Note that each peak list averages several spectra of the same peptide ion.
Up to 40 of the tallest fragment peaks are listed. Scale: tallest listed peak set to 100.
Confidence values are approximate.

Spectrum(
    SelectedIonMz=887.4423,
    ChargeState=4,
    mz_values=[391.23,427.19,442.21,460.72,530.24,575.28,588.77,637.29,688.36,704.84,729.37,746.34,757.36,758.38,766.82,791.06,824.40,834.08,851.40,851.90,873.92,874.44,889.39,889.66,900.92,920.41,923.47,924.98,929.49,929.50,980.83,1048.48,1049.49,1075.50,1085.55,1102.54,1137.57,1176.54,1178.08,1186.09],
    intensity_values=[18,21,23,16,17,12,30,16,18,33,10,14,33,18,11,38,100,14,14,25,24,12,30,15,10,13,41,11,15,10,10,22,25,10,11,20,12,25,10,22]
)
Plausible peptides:
- NPVMPAFYQQPAGSNVVVPAAPGPAHSPASSEPFK (strong)
PTMs: none
Theoretical neutral mass: 3545.7402 Da
Intensity explained: 57%
Bond coverage: 11 of 34
Assignments:
y3: 391.23
y14²⁺: 704.84
y17²⁺: 824.40
y18²⁺: 873.92
y19²⁺: 923.47
y24²⁺: 1137.57
y25²⁺: 1186.09
y25³⁺: 791.06
b4: 442.21
b7: 757.36
b8: 920.41
b9: 1048.48
b10: 1176.54
a7: 729.37
internal PAGSN: 427.19
y18²⁺+i: 874.44
b9+i: 1049.49

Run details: Source organism: Zea mays. Fragmentation was done with CID.